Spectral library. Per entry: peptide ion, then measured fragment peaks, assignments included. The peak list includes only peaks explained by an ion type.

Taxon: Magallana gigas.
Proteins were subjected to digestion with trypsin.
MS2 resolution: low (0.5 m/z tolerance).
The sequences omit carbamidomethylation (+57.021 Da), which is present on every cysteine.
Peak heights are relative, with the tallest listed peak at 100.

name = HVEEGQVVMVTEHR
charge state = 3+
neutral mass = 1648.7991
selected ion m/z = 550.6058
|m/z|интенсивность|отнесение|
|-----|-----|-----|
|878.43|37|b8|
|871.35|26|y7|
|780.48|31|b7 isotope|
|779.40|69|b7|
|773.45|44|y6 isotope|
|772.44|90|y6|
|756.99|36|y13(2+)|
|707.56|71|y12(2+)|
|698.53|20|y12-18(2+)|
|680.35|58|b6|
|642.41|26|y5 isotope|
|641.34|65|y5|
|543.24|19|y4 isotope|
|542.32|100|y4|
|441.23|19|y3|
|439.94|49|b8(2+)|
|436.40|34|y7(2+)|
|390.39|30|b7(2+)|
|221.13|26|y3(2+)|
Assignment confidence: almost certain

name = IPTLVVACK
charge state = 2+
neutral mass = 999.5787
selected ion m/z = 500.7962
|m/z|интенсивность|отнесение|
|-----|-----|-----|
|887.50|10|y8|
|791.44|7|y7 isotope|
|790.51|20|y7|
|690.44|5|y6 isotope|
|689.39|13|y6|
|605.48|8|b6-18|
|577.33|6|y5 isotope|
|576.33|19|y5|
|524.34|6|b5|
|491.96|71|precursor-18(2+)|
|477.31|16|y4|
|444.45|100|y8(2+)|
|397.33|6|a4|
|395.92|4|y7(2+)|
|378.28|6|y3|
|294.25|4|b3-18|
Assignment confidence: almost certain